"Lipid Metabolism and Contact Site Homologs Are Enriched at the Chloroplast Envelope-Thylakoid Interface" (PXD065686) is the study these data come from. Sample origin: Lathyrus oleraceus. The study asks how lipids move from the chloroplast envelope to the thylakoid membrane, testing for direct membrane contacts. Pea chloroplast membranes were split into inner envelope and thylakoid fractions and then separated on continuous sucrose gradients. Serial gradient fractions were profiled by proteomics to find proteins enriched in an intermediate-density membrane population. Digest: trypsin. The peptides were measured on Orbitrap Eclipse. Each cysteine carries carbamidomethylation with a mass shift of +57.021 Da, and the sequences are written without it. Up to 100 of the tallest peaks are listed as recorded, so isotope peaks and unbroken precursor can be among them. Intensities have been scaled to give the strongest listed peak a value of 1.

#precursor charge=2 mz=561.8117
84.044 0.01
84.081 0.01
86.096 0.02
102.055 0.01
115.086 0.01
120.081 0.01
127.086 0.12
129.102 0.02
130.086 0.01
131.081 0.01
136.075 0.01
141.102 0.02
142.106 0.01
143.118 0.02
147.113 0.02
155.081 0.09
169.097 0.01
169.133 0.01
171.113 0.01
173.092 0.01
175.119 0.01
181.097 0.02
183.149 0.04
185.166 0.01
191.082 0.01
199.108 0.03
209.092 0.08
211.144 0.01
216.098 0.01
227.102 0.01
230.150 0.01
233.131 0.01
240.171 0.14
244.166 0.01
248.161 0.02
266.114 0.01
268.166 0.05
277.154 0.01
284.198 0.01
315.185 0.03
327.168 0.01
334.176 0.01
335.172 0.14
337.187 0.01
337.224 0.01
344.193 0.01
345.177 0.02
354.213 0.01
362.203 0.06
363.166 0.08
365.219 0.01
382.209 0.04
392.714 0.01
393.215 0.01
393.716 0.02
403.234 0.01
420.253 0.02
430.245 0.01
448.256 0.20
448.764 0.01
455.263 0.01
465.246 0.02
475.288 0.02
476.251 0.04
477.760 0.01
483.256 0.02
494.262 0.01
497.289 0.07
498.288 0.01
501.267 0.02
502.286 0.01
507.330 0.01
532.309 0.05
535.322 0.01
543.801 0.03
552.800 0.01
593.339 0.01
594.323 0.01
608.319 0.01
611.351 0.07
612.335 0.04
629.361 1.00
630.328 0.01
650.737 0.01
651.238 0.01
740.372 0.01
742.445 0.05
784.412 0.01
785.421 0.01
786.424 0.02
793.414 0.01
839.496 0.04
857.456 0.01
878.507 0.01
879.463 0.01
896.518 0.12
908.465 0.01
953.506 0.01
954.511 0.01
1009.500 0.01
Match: EPGPLPGINTK
Probability correct: 99%
Mods: none; Elemental formula: C50H83N13O16; Share of listed intensity explained: 72%
Annotation: 629.361 = y6, 127.086 = PG-CO internal, 896.518 = y9, 155.081 = PG internal, 209.092 = b2-H2O, 363.166 = b4-H2O, 497.289 = y10++, 611.351 = y6-H2O, 362.203 = y3, 532.309 = y5, 742.445 = y7, 268.166 = GPL internal, 382.209 = PGIN internal, 612.335 = y6-NH3, 476.251 = b5-H2O, 839.496 = y8, 183.149 = PL-CO internal, 315.185 = y6++, 199.108 = a2, 129.102 = y1-H2O, 248.161 = y2, 483.256 = PGINT internal, 86.096 = immonium L/I, 147.113 = y1, 420.253 = y8++, 475.288 = y4, 345.177 = y3-NH3, 143.118 = GI-CO internal, 448.764 = y9++, 211.144 = PL internal, 130.086 = y1-NH3, 365.219 = PGPL internal, 84.081 = immonium K-NH3, 171.113 = GI internal, 344.193 = y3-H2O, 227.102 = b2, 494.262 = b5, 84.044 = immonium E-H2O, 630.328 = b7-H2O, 878.507 = y9-H2O, 266.114 = b3-H2O, 857.456 = b9-H2O, 216.098 = NT internal, 102.055 = a1, 230.150 = y2-H2O